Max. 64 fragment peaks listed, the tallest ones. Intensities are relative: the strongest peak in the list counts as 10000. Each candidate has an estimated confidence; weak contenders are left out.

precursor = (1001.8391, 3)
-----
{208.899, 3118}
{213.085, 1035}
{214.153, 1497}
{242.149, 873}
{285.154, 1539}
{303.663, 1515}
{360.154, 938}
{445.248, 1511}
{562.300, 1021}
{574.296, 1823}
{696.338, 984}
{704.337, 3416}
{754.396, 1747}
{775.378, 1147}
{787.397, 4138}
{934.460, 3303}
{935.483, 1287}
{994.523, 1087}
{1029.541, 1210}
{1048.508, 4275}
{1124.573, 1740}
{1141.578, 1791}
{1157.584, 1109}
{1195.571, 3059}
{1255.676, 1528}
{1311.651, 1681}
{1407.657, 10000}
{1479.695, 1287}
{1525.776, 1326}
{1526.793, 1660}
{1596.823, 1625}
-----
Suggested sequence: QLLAERPDAFIGVDAPDFNFNVEQAAR, probability 90%
PTMs: none; Mass error: +2.3 ppm; Share of listed intensity explained: 72%; Bond coverage: 11 of 26; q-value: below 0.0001; Precursor neutral mass: 3002.495 Da
Ion assignments: int(PD) = 213.085, a(2) = 214.153, b(2) = 242.149, int(PDF) = 360.154, y(4) = 445.248, b(10)-H2O^2 = 562.300, y(5) = 574.296, y(12)^2 = 704.337, b(14)-H2O^2 = 754.396, y(7) = 787.397, y(8) = 934.460, b(9) = 994.523, y(9) = 1048.508, b(10)-NH3 = 1124.573, b(10) = 1141.578, y(10) = 1195.571, y(12) = 1407.657, b(14) = 1525.776, b(15) = 1596.823

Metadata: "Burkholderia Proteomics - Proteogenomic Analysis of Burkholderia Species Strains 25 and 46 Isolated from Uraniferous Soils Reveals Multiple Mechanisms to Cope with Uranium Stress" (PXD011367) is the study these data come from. The sample analysed here came from Burkholderia sp. H5.7(2011). Experimental condition: strain: SRS-46; genome: SAMN08567954; material: cells; treatment: uranyl nitrate; dose: 1000 µM uranium; time: 1 day; medium: 4 M medium with 0.04% yeast extract. The peptides come from proteins digested with trypsin. Note that the instrument was Q Exactive.